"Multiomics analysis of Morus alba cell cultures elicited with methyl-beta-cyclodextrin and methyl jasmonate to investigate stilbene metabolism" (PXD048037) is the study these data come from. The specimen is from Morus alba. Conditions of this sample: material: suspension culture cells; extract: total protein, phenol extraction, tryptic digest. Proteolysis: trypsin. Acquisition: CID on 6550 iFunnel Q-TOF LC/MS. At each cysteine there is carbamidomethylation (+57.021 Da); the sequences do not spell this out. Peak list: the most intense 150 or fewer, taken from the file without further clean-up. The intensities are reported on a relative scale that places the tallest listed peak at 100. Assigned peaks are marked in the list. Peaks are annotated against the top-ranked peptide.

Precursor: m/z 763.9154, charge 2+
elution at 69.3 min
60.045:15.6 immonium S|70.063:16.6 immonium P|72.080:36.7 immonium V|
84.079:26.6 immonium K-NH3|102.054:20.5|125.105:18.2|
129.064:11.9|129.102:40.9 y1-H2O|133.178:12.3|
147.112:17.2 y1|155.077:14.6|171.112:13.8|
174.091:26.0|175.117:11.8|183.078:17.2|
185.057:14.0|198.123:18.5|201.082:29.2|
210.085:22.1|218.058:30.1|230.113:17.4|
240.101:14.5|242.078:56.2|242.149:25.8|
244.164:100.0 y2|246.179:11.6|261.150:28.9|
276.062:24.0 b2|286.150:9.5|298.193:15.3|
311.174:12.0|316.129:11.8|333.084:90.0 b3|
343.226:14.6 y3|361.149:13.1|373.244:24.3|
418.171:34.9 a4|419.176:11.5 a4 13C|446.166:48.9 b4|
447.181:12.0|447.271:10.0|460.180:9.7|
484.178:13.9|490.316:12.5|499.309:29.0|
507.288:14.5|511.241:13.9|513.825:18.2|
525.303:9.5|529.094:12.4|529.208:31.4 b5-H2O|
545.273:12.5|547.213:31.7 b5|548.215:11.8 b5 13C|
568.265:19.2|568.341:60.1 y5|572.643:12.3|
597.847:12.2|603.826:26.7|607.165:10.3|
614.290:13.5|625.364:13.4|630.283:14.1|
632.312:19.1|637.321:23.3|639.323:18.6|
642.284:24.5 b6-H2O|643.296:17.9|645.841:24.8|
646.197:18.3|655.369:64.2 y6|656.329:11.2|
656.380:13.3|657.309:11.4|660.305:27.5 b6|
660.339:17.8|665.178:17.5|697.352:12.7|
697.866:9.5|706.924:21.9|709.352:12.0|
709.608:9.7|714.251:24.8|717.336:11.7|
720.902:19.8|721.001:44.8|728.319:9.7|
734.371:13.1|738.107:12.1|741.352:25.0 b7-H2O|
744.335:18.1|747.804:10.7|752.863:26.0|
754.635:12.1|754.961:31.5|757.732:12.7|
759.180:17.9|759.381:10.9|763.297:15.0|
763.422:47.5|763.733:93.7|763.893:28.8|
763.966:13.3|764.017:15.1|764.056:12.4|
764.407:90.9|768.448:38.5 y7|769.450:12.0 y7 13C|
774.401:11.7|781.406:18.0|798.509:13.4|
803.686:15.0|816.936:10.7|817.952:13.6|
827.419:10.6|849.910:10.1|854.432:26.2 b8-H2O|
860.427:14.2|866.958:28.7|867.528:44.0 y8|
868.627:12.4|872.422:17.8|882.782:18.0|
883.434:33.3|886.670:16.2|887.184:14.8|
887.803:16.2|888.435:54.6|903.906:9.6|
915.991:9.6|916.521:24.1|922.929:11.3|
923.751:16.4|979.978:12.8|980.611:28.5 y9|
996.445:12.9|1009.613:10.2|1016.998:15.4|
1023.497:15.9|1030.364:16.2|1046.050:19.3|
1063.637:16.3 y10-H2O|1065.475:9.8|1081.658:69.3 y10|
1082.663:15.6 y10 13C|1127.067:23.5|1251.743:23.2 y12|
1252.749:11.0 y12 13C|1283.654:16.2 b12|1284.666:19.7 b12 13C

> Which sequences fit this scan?
DCGLTIVLSPQVPK
Match probability: 99%

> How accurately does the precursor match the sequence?
The calculated value is m/z 763.9160, and the resulting error is -0.8 ppm.

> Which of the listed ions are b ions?
b2, b3, b4, b5, b6 and b12.